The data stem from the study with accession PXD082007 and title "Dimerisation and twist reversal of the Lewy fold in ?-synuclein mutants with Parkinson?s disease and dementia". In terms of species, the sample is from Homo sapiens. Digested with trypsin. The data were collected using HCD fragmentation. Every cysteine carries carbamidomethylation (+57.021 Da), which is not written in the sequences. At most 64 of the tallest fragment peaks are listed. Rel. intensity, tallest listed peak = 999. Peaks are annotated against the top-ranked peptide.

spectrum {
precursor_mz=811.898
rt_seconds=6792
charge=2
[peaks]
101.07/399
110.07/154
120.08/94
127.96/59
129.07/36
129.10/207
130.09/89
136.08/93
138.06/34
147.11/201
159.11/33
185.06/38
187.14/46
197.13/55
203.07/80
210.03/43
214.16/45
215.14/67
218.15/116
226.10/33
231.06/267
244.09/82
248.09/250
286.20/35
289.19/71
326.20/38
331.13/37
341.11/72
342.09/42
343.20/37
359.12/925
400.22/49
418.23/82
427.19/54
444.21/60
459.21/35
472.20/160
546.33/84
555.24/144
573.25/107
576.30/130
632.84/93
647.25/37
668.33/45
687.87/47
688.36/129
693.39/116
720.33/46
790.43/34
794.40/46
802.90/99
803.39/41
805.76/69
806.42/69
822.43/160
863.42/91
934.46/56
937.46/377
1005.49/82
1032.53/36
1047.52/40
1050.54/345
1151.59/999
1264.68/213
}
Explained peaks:
147.11 → y(1)
218.15 → y(2)
289.19 → y(3)
418.23 → y(4)
546.33 → y(5)
693.39 → y(6)
822.43 → y(7)
937.46 → y(8)
1050.54 → y(9)
1151.59 → y(10)
576.30 → y(10)++
1264.68 → y(11)
632.84 → y(11)++
231.06 → b(2)
359.12 → b(3)
472.20 → b(4)
573.25 → b(5)
129.10 → y(1)-H2O
130.09 → y(1)-NH3
400.22 → y(4)-H2O
1032.53 → y(9)-H2O
687.87 → y(12)-H2O++
688.36 → y(12)-NH3++
341.11 → b(3)-H2O
342.09 → b(3)-NH3
555.24 → b(5)-H2O
668.33 → b(6)-H2O
203.07 → a(2)
331.13 → a(3)
444.21 → a(4)
802.90 → precursor-H2O++
803.39 → precursor-NH3++
187.14 → internal-IT-CO
197.13 → internal-IT-H2O
215.14 → internal-IT
244.09 → internal-DQ
343.20 → internal-QIT
459.21 → internal-TLDE
101.07 → immonium Q
120.08 → immonium F
Peptide: DDQITLDEFKEAAK
Match probability: 0.99
Mods: none
Chemical formula: C70H111N17O27
Matched intensity: 81%
Bond coverage: 12 of 13
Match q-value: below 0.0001
Protein match: Visinin-like protein 1 (VSNL1, P62760)
Protein's organism: Homo sapiens
Neutral mass: 1621.781 Da